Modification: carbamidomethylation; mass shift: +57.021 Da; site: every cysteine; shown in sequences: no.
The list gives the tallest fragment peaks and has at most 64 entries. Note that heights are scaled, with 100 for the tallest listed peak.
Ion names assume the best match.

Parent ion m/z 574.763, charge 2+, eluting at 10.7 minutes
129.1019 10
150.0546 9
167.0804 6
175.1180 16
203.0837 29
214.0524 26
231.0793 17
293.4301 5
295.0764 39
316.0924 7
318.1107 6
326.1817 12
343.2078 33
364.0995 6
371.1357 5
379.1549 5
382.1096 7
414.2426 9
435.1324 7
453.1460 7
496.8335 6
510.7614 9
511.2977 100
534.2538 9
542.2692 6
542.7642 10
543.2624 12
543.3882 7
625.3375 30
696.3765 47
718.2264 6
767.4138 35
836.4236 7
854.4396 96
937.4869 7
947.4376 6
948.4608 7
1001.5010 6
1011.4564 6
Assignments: [(511.2977, "y5"), (854.4396, "y9"), (696.3765, "y7"), (295.0764, "b2"), (767.4138, "y8"), (343.2078, "y3"), (625.3375, "y6"), (231.0793, "b2-CH4SO"), (175.1180, "y1"), (543.2624, "p-CH4SO++ iso1"), (326.1817, "y3-NH3"), (542.7642, "p-CH4SO++"), (414.2426, "y4"), (836.4236, "y9-H2O"), (435.1324, "b4-H2O"), (937.4869, "y10-CH4SO"), (382.1096, "b3"), (453.1460, "b4"), (318.1107, "b3-CH4SO"), (364.0995, "b3-H2O")]
Putative IDs:
* M[+15.9949]M[+15.9949]SAANPAPAR (prob. 0.99)
PTMs: oxidation on M1 and oxidation on M2
Backbone bonds with an ion: 8 of 10
Source protein: Protein CDV3 homolog (CELE_F42A10.5, Q20310)
Residues: 230-240
Protein's organism: Caenorhabditis elegans
Order not fixed by the main ion series: P9-A10

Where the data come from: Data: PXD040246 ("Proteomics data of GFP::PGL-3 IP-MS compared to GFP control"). Species of origin: Caenorhabditis elegans. Experimental condition: material: embryos; treatment: heat stress (26 °C); extract: GFP-Trap immunoprecipitation. Cleaved with trypsin. Acquisition: HCD on Orbitrap Exploris 480.